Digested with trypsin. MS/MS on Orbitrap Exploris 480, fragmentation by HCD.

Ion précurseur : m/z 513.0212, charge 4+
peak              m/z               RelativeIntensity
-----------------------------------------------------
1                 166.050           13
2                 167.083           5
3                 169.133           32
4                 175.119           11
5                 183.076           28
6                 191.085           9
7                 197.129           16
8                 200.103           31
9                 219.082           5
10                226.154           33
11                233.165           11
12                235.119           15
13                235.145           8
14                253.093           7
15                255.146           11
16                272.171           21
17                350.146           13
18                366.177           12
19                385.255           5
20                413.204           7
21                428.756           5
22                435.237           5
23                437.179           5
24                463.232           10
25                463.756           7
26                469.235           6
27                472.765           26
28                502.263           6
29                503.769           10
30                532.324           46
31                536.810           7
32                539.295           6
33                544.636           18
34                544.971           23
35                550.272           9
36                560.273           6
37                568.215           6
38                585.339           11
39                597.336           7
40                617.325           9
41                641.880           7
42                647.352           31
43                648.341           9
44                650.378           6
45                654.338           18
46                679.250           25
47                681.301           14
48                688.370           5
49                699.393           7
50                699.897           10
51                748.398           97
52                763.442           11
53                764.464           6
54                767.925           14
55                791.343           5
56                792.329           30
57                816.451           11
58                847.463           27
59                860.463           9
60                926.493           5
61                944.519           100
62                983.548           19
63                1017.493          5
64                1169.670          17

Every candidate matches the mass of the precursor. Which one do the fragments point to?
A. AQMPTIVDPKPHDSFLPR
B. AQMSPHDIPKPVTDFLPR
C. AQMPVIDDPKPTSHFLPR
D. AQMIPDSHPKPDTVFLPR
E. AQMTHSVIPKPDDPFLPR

Answer: B (AQMSPHDIPKPVTDFLPR). Ion types: b and y; matched: 7 for A, 19 for B, 6 for C, 12 for D and 6 for E.

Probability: 0.99
Labelled peaks:
- y8, 944.519
- y6, 748.398
- y4, 532.324
- PK internal, 226.154
- PV-CO internal, 169.133
- y5, 647.352
- b2, 200.103
- b2-NH3, 183.076
- y7, 847.463
- y8++, 472.765
- y14+++ isotope, 544.971
- y2, 272.171
- y14+++, 544.636
- y10, 1169.670
- PV internal, 197.129
- PH internal, 235.119
- y13++, 767.925
- PHD internal, 350.146
- HDI internal, 366.177
- y14++, 816.451
- y1, 175.119
- y10++, 585.339
- y2-NH3, 255.146
- PHDI internal, 463.232
- y12++ isotope, 699.897
- MS-CO internal, 191.085
- y16+++, 617.325
- PVTD internal, 413.204
- y12++, 699.393
- y11++, 641.880
- y8-H2O++, 463.756
- HD internal, 253.093
- y9++, 536.810
- PVTDF internal, 560.273
- SPHD internal, 437.179
- y3, 385.255
- MS internal, 219.082